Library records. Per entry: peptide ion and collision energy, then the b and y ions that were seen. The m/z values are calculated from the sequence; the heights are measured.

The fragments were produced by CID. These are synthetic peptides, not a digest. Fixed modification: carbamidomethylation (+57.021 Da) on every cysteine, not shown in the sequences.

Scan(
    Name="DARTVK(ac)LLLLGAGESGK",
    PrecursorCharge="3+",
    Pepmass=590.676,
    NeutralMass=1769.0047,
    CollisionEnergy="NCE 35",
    mz=[204.134, 291.166, 343.172, 359.690, 413.743, 416.232, 420.209, 470.285, 477.230, 526.827, 548.267, 583.369, 605.289, 611.880, 647.398, 675.909, 718.373, 740.430, 783.946, 812.457, 826.478, 831.457, 939.562, 1052.646],
    i=[2, 4, 1, 1, 3, 1, 8, 21, 30, 100, 16, 48, 80, 32, 46, 14, 16, 10, 17, 2, 2, 6, 4, 6],
    annotation=["y2", "y3", "b3", "y8++", "b7++", "y9++", "y4", "b8++", "y5", "b9++", "y6", "b10++", "y7", "b11++", "b12++", "b13++", "y8", "b14++", "b15++", "b16++", "b7", "y9", "b8", "b9"]
)

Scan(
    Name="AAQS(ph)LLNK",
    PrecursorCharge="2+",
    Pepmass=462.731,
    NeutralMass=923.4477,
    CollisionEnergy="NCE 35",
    mz=[143.081, 147.113, 244.166, 261.156, 271.140, 327.665, 374.240, 391.694, 427.213, 438.138, 487.324, 551.223, 654.322, 664.307, 778.349, 782.381, 853.418],
    i=[9, 8, 11, 39, 6, 3, 33, 100, 26, 9, 8, 6, 39, 12, 11, 16, 1],
    annotation=["b2", "y1", "y4++", "y2", "b3", "y5++", "y3", "y6++", "y7++", "b4", "y4", "b5", "y5", "b6", "b7", "y6", "y7"]
)

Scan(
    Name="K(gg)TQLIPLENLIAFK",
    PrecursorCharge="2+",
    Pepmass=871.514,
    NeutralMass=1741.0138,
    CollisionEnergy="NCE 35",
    mz=[344.193, 365.218, 472.251, 478.302, 585.336, 698.420, 699.921, 705.429, 834.472, 1037.599, 1044.609, 1157.693, 1270.777, 1377.810, 1398.836, 1448.847],
    i=[3, 2, 2, 1, 7, 53, 20, 2, 2, 1, 100, 13, 5, 3, 4, 1],
    annotation=["b2", "y3", "b3", "y4", "b4", "b5", "y12++", "y6", "y7", "b8", "y9", "y10", "y11", "b11", "y12", "b12"]
)

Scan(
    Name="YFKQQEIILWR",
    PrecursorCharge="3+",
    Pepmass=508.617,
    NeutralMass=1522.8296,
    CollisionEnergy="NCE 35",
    mz=[175.119, 237.645, 284.150, 294.187, 311.139, 348.179, 350.729, 361.198, 412.701, 415.250, 439.234, 469.243, 474.282, 479.279, 525.785, 567.293, 582.327, 587.366, 607.356, 675.366, 680.890, 695.351, 700.450, 824.394, 829.493, 937.478, 1050.562],
    i=[3, 2, 5, 10, 15, 5, 7, 35, 38, 2, 3, 71, 69, 1, 27, 4, 19, 100, 97, 2, 28, 5, 29, 21, 5, 15, 3],
    annotation=["y1", "y3++", "b4++", "y4++", "b2", "b5++", "y5++", "y2", "b6++", "y6++", "b3", "b7++", "y3", "y7++", "b8++", "b4", "b9++", "y4", "y9++", "b10++", "y10++", "b5", "y5", "b6", "y6", "b7", "b8"]
)

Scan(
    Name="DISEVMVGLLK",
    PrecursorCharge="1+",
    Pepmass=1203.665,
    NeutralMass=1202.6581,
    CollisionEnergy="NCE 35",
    mz=[373.281, 430.302, 445.193, 529.371, 544.261, 660.411, 675.302, 759.480, 774.370, 831.392, 888.522, 944.476, 975.554, 1057.560, 1088.638],
    i=[5, 52, 9, 38, 35, 55, 36, 35, 29, 100, 9, 95, 28, 33, 74],
    annotation=["y3", "y4", "b4", "y5", "b5", "y6", "b6", "y7", "b7", "b8", "y8", "b9", "y9", "b10", "y10"]
)

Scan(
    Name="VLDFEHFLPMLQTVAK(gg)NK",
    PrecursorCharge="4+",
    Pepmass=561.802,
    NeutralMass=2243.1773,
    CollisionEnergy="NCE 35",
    mz=[213.160, 261.156, 287.669, 328.187, 337.203, 387.727, 415.232, 444.716, 451.756, 501.258, 503.294, 508.298, 547.636, 549.785, 573.819, 574.331, 590.650, 604.298, 615.305, 622.345, 639.673, 662.017, 671.847, 673.399, 678.016, 700.031, 715.710, 735.876, 741.357, 752.421, 774.447, 786.400, 888.425, 902.505, 1001.509, 1229.602],
    i=[8, 2, 1, 2, 2, 3, 2, 2, 2, 7, 8, 2, 6, 5, 1, 25, 1, 1, 11, 12, 7, 1, 3, 10, 100, 1, 21, 6, 1, 1, 11, 5, 2, 1, 4, 1],
    annotation=["b2", "y2", "y4++", "b3", "y5++", "y6++", "y10+++", "b7++", "y7++", "b8++", "y3", "y8++", "y13+++", "b9++", "y9++", "y4", "y14+++", "b5", "b10++", "y10++", "y15+++", "b16+++", "b11++", "y5", "y16+++", "b17+++", "y17+++", "b12++", "b6", "y12++", "y6", "b13++", "b7", "y7", "b8", "b10"]
)

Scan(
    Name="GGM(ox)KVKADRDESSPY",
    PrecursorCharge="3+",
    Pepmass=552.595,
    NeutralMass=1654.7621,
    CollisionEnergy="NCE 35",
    mz=[279.134, 366.166, 402.208, 480.258, 489.249, 520.220, 537.772, 602.293, 633.802, 645.809, 689.325, 697.849],
    i=[25, 2, 1, 6, 2, 2, 8, 3, 1, 7, 100, 2],
    annotation=["y2", "y3", "b8++", "b9++", "b5", "y9++", "b10++", "b11++", "y11++", "b12++", "b13++", "y12++"]
)

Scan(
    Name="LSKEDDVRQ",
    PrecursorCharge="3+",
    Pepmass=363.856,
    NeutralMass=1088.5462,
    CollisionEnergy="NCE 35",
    mz=[147.076, 201.123, 287.148, 303.178, 344.661, 381.175, 402.246, 445.222, 472.246, 488.738, 517.273, 688.315, 761.342],
    i=[3, 3, 4, 9, 7, 2, 8, 18, 15, 100, 5, 2, 1],
    annotation=["y1", "b2", "b5++", "y2", "b6++", "y6++", "y3", "y7++", "b8++", "y8++", "y4", "b6", "y6"]
)

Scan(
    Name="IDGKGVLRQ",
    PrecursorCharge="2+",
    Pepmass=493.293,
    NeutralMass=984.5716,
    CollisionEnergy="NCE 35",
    mz=[147.076, 229.118, 286.140, 303.178, 342.208, 350.727, 379.238, 414.235, 416.262, 420.259, 436.751, 471.256, 515.330, 570.325, 572.352, 683.409, 700.446, 757.468, 839.510, 872.495],
    i=[5, 3, 3, 5, 2, 4, 100, 3, 15, 22, 20, 5, 7, 4, 65, 2, 2, 8, 11, 2],
    annotation=["y1", "b2", "b3", "y2", "b7++", "y6++", "y7++", "b4", "y3", "b8++", "y8++", "b5", "y4", "b6", "y5", "b7", "y6", "y7", "b8", "y8"]
)